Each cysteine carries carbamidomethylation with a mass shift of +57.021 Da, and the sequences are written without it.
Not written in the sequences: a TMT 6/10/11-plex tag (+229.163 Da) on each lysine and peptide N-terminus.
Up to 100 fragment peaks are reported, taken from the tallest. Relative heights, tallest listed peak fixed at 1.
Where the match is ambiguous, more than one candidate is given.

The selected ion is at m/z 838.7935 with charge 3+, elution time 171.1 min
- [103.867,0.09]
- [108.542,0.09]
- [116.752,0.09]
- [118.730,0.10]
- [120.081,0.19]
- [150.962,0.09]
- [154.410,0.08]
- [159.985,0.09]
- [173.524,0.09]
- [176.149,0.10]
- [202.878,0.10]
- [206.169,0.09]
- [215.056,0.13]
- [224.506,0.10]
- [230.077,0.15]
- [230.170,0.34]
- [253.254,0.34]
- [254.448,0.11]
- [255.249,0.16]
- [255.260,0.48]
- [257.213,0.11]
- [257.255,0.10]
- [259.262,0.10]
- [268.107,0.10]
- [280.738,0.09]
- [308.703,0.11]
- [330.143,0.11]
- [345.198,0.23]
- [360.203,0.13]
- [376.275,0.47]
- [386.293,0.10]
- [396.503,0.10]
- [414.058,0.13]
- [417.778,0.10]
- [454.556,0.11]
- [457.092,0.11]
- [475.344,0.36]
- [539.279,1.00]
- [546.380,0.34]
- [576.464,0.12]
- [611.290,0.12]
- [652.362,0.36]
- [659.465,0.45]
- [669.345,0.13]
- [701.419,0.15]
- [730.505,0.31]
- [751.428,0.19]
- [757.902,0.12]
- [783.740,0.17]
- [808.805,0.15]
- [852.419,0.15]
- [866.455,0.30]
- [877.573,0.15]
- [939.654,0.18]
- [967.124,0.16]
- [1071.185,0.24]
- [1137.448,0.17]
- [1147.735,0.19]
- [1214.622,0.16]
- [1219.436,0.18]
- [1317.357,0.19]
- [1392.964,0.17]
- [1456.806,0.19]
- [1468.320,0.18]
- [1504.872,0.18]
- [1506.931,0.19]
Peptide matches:
1. N[Deamidated]GHLVDNLDNDSLFALAVK - 99%
PTMs: deamidation on N1
Molecular formula: C106[13C]8H182N26[15N]2O35
Share of listed intensity explained: 39%
Cleavages seen: 11 of 18
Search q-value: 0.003
Order taken from the database: G2-H3, N7-L13
Fragment ions: 120.08 [imm F], 230.17 [cleaved tag], 345.20 [b1], 376.28 [y1], 475.34 [y2], 539.28 [b3], 546.38 [y3], 652.36 [b4], 659.47 [y4], 730.51 [y5], 751.43 [b5], 866.46 [b6], 877.57 [y6]

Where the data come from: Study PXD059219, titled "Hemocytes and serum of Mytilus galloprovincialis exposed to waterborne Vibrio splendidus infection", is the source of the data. Species: Mytilus galloprovincialis. Proteins were digested with trypsin. Instrument used: LTQ Orbitrap Elite.